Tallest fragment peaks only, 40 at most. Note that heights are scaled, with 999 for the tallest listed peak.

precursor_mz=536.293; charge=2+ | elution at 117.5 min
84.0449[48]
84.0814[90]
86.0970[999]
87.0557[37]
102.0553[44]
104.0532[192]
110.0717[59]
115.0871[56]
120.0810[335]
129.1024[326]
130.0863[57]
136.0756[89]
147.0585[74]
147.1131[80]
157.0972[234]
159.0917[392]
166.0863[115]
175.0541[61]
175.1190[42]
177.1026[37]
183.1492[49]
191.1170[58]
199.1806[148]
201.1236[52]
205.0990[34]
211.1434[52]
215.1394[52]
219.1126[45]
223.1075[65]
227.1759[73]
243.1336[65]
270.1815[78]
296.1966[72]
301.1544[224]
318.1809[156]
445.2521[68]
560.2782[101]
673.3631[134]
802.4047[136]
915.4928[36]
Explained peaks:
m/z 175.1190: y1 +R
m/z 560.2782: y5
m/z 673.3631: y6 +L
m/z 201.1236: b2 +SL
m/z 270.1815: a3
m/z 86.0970: imm. L/I
m/z 87.0557: imm. N
Interpretation: SLPTLNDVGR
Reliability: fairly high, 90%
PTMs: none
Monoisotopic mass: 1070.5720 Da
Bond coverage: 4 of 9
Source protein: Borealin (NEMVEDRAFT_v1g227597, A7SY18)
Location: 260-269
Protein's organism: Nematostella vectensis
Order taken from the database: S1-L2, P3-T4, N6-G9

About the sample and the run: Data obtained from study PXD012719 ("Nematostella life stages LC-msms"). Organism: Nematostella vectensis. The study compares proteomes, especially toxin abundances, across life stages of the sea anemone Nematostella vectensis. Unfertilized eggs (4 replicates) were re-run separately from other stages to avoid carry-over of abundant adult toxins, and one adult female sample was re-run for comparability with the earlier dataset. The digestion used trypsin. Mass spectrometer Q Exactive, fragmentation HCD.